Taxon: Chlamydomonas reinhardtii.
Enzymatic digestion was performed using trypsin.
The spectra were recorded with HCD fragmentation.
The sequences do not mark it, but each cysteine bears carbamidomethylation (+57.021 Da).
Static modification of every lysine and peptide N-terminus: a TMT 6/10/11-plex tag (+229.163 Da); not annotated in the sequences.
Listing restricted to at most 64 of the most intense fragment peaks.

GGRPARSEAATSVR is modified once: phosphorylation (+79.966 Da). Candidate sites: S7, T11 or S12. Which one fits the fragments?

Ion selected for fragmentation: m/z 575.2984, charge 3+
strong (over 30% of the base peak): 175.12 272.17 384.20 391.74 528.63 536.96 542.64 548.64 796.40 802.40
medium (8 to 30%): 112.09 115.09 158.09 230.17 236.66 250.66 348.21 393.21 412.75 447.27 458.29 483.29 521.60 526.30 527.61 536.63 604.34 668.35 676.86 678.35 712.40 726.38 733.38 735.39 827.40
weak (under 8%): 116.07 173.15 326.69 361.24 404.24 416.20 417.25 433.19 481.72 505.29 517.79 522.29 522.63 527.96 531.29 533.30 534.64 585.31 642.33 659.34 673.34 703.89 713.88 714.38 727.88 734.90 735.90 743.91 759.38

ion(s): y_5 at 533.30, y_6 at 604.34 and y_7 at 733.38 | fits: S7 | does not fit: T11. S7 fits y_5 at 533.30, y_6 at 604.34 and y_7 at 733.38; the alternative, S12, fails to. S7 carries the modification: GGRPARS[Phospho]EAATSVR.

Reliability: 0.99
Ions assigned: y_1 = 175.12, y_5 = 533.30, y_6 = 604.34, y_7 = 733.38, b_3^2+ = 250.66, b_6^2+ = 412.75, y_1-NH3 = 158.09, y_8-H3PO4 = 802.40, b_3-NH3 = 483.29, b_6-NH3^2+ = 404.24, b_7-H3PO4^2+ = 447.27, b_12-H3PO4^2+ = 676.86, parent-H3PO4^3+ = 542.64, immonium R-NH3 = 112.09, intact tag = 230.17